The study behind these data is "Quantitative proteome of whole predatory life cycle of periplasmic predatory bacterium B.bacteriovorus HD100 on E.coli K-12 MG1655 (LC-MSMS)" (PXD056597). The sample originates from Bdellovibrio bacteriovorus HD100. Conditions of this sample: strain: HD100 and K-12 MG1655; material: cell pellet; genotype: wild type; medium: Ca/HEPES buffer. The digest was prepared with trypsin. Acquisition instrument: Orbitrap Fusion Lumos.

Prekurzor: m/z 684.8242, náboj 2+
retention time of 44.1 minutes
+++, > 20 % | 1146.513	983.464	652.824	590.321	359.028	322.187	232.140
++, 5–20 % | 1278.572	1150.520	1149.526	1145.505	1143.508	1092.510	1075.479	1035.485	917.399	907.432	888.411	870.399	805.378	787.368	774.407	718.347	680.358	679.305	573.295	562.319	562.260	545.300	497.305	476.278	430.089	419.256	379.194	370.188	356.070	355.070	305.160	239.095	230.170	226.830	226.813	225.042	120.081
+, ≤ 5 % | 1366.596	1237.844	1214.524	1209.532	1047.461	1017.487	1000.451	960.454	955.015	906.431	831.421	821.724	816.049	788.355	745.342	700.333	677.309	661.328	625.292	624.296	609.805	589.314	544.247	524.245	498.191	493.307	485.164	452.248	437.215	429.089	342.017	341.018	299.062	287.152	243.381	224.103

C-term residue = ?
Arginine, symbol R.

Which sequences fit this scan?
(tmtpro)-M(ox)YETSDFR (high)

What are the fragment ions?
- 322.187: y2+
- 652.824: precursor-CH4SO++
- 983.464: b6-CH4SO+
- 120.081: imm F
- 917.399: y7+
- 305.160: y2-NH3+
- 680.358: b3-CH4SO+
- 1047.461: b6+
- 437.215: y3+
- 625.292: y5+
- 524.245: y4+
- 452.248: b1+

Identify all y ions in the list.
y2, y3, y4, y5 and y7.

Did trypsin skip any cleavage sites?
No missed cleavages.